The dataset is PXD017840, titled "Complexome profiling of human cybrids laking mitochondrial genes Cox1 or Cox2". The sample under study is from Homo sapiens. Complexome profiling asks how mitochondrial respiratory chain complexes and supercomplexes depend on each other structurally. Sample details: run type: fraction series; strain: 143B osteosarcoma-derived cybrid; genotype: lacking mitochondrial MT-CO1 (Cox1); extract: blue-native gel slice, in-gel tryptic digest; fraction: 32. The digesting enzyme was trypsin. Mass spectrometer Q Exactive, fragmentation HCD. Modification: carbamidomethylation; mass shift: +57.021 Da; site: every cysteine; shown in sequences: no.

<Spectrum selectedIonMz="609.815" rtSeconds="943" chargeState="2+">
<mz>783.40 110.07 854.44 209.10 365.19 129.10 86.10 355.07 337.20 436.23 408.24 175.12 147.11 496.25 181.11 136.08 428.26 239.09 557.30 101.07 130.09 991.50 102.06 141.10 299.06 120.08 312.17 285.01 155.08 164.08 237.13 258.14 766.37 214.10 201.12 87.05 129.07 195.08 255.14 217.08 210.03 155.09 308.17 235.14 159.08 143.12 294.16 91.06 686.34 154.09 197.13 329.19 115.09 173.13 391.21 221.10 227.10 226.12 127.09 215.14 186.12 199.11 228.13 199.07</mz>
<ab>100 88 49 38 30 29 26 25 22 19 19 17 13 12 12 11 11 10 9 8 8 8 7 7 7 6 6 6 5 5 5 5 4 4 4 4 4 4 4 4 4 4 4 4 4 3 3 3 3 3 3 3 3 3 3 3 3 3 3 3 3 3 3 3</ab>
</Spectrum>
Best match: AGVHAPEEVGPR - confident
Modifications: none; Elemental formula: C52H83N17O17; Monoisotopic mass: 1217.6153 Da; Share of listed intensity explained: 69%; Bond coverage: 9 of 11; Protein match: Vacuolar ATPase assembly protein VMA22 (VMA22, Q96NT0)
Fragment annotation:
mz,ion
175.12,y1
329.19,y3
428.26,y4
557.30,y5
686.34,y6
783.40,y7
854.44,y8
991.50,y9
496.25,y9(2+)
129.07,b2
228.13,b3
365.19,b4
436.23,b5
255.14,y2-17
312.17,y3-17
766.37,y7-17
101.07,a2
337.20,a4
408.24,a5
127.09,int GP-28
155.08,int GP
181.11,int HA-28
199.11,int PE-28
209.10,int HA
227.10,int PE
237.13,int VH
294.16,int GVH
308.17,int VHA
102.06,imm(E)
110.07,imm(H)